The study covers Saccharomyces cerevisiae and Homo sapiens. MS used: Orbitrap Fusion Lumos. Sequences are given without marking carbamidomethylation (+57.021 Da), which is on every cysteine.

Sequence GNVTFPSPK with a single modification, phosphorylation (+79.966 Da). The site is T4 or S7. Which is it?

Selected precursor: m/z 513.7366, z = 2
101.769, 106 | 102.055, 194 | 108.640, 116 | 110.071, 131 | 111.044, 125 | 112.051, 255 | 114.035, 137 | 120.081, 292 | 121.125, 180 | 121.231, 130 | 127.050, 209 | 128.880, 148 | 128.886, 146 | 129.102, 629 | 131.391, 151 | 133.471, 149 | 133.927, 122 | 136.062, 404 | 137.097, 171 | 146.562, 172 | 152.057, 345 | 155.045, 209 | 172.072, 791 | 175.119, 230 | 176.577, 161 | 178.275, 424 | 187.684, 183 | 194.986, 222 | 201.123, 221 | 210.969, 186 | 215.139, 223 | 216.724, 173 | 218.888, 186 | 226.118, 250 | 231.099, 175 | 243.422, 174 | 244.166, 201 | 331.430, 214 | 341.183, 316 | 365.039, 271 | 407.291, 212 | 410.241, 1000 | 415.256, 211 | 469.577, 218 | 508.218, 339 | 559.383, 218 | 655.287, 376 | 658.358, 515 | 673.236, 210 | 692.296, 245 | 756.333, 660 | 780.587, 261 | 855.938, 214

The site is S7: GNVTFPS(ph)PK. Fits S7, not T4: y4 at 508.218 and y5 at 655.287.

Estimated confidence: 99%
Annotated peaks:
120.081: immonium F
129.102: y1-H2O
155.045: b2-NH3
172.072: b2
244.166: y2
410.241: y4-H3PO4
508.218: y4
655.287: y5
658.358: y6-H3PO4
756.333: y6